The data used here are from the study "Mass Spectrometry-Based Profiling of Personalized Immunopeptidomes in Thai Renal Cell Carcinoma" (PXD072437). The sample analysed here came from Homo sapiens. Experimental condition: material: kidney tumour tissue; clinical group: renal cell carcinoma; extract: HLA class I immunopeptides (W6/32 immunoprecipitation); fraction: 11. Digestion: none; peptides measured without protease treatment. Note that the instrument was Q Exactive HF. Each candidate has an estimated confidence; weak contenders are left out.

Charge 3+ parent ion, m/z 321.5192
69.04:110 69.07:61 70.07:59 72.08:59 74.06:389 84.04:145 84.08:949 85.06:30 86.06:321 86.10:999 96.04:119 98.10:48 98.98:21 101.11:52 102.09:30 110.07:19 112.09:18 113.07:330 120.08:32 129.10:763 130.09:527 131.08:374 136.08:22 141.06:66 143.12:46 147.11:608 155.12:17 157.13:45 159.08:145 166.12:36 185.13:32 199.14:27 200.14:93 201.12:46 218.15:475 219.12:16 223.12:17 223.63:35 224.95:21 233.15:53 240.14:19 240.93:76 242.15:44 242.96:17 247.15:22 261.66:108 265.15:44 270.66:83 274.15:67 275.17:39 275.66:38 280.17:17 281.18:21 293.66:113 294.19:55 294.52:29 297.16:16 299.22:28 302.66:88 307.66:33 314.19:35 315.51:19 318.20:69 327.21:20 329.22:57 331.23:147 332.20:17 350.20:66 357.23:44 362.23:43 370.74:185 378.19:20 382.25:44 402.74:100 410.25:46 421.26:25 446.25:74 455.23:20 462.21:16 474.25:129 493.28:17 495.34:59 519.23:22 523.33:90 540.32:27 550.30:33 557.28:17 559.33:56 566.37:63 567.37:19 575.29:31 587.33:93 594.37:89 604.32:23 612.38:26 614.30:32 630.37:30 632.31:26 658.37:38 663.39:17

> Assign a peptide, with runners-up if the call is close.
GTM(ox)RGIIAK, very high

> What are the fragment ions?
86.10: Imm-L/I, 84.08: Imm-K-NH3, 129.10: y1-H2O, 147.11: y1, 130.09: y1-NH3, 218.15: y2, 74.06: y1 2+, 131.08: a2, 370.74: y7-CH4SO 2+, 331.23: y3, 159.08: b2, 474.25: int M(ox)RGI, 402.74: y7 2+, 200.14: y2-H2O, 141.06: b2-H2O, 329.22: y6 2+, 101.11: Imm-K, 201.12: y2-NH3, 157.13: int IA-CO, 166.12: y3 2+, 307.66: b6-H2O 2+, 614.30: b6-H2O, 185.13: int IA, 632.31: b6, 604.32: a6, 519.23: b5, 327.21: int RGI, 455.23: b5-CH4SO, 315.51: precursor-H2O 3+, 112.09: Imm-R-NH3, 462.21: b4

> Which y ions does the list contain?
y1, y2, y3, y6 and y7.

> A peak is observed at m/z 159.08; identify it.
Identity of m/z 159.08: b2 - the first 2 residues (GT), charge 1+.